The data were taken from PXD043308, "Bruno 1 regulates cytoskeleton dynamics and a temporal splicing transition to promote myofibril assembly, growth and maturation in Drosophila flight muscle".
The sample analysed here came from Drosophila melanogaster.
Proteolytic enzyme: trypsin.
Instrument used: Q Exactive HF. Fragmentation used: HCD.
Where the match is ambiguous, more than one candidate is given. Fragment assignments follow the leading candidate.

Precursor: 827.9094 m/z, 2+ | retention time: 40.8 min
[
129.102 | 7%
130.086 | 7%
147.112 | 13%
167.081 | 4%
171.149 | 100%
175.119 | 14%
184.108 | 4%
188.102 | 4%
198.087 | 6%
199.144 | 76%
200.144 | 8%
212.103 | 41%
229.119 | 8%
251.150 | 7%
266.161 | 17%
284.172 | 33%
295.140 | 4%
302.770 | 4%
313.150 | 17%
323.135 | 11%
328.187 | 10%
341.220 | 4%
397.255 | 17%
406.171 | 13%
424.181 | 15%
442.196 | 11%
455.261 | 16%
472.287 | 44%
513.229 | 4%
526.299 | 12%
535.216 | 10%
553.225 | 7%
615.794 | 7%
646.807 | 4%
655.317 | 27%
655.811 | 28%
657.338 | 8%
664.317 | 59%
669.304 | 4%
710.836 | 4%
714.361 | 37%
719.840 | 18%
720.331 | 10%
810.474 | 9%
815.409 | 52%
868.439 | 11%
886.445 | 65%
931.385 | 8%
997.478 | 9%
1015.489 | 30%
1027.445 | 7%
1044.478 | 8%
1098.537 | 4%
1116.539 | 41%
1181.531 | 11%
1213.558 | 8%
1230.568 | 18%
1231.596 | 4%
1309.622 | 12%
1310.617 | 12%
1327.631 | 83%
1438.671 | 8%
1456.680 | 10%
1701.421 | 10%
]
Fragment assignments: y(1) = 147.112, y(2) = 284.172, y(3) = 397.255, y(4) = 526.299, y(5) = 657.338, y(6) = 714.361, y(7) = 815.409, y(8) = 886.445, y(9) = 1015.489, y(10) = 1116.539, y(11) = 1230.568, y(11)²⁺ = 615.794, y(12) = 1327.631, y(12)²⁺ = 664.317, y(13) = 1456.680, b(2) = 199.144, b(3) = 328.187, y(1)-H2O = 129.102, y(1)-NH3 = 130.086, y(2)-H2O = 266.161, y(8)-H2O = 868.439, y(9)-H2O = 997.478, y(11)-NH3 = 1213.558, y(12)-H2O = 1309.622, y(12)-H2O²⁺ = 655.317, y(12)-NH3²⁺ = 655.811, y(13)-H2O = 1438.671, y(13)-H2O²⁺ = 719.840, y(13)-NH3²⁺ = 720.331, a(2) = 171.149, int(PN-CO) = 184.108, int(PN) = 212.103, int(VE) = 229.119, int(LH) = 251.150, int(PNT-H2O) = 295.140, int(PNT) = 313.150, int(EPNT) = 442.196, int(PNTEA) = 513.229, y(12)-H2O+i = 1310.617
First choice: VVEPNTEATGMELHK (prob. 99%)
Mass error: +0.6 ppm | Matched intensity: 80% | Bonds covered: 13 of 14 | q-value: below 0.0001 | Residues whose order the peaks leave open: none